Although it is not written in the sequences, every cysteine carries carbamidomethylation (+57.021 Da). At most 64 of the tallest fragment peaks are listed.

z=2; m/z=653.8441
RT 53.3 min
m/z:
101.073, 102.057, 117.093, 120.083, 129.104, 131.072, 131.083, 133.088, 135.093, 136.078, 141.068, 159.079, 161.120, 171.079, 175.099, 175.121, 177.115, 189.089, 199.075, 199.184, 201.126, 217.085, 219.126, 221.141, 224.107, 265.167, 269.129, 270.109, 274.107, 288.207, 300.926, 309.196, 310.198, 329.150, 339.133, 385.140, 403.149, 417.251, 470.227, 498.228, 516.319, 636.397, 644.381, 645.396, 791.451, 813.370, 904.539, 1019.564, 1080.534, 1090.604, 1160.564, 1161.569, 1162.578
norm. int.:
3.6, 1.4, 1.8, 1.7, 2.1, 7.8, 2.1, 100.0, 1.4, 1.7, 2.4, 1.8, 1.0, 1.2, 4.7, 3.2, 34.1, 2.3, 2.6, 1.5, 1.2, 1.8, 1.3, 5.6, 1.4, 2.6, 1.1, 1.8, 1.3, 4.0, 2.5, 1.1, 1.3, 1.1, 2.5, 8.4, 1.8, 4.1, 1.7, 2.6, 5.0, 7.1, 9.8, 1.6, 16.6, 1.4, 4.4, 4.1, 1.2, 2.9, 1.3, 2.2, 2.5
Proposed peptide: ESADLFQVEIR - 0.99
From protein: Lipoprotein (RAK27_10515, A0AAW9K2Y8); Neutral mass: 1305.674 Da; Order not fixed by the main ion series: E1-S2
Fragment ions: 175.121 is y1, 288.207 is y2, 417.251 is y3, 516.319 is y4, 644.381 is y5, 791.451 is y6, 904.539 is y7, 1019.564 is y8, 1090.604 is y9, 217.085 is b2, 403.149 is b4, 199.075 is b2-H2O, 270.109 is b3-H2O, 385.140 is b4-H2O, 498.228 is b5-H2O, 102.057 is a1, 189.089 is a2, 274.107 is internal-SAD, 101.073 is imm Q, 120.083 is imm F

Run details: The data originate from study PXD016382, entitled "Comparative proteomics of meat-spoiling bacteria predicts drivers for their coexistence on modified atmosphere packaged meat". Sample details: material: bacterial cells; medium: meat simulation medium; time: exponential growth phase. Digestion was done with trypsin. Data were collected with HCD fragmentation on Q Exactive HF-X.